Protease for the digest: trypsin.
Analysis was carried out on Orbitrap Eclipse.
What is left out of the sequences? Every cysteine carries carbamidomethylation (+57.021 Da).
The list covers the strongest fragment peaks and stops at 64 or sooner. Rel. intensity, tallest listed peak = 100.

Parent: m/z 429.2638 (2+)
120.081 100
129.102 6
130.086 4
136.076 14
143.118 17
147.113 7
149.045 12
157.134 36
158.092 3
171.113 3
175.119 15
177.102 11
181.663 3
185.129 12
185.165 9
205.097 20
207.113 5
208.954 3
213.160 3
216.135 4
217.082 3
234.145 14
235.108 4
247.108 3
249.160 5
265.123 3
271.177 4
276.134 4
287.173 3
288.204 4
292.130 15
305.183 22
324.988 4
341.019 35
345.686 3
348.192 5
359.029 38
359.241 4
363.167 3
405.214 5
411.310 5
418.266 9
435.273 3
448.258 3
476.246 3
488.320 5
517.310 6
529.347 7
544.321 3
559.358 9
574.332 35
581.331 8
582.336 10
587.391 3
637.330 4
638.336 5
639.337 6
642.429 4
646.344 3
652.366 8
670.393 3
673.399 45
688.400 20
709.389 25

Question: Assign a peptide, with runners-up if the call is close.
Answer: AIVGSAALR
Estimated confidence: 99%
Alternative assignments: nothing close

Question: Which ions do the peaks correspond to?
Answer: 175.119 -> y1, 288.204 -> y2, 359.241 -> y3, 517.310 -> y5, 574.332 -> y6, 673.399 -> y7, 185.129 -> b2, 158.092 -> y1-NH3, 271.177 -> y2-NH3, 157.134 -> a2
Probably co-isolated: FGAYIASK, 2+, precursor 428.73. Ions: 147.113 -> y1, 205.097 -> b2, 234.145 -> y2, 276.134 -> b3, 305.183 -> y3, 418.266 -> y4, 581.331 -> y5, 652.366 -> y6, 709.389 -> y7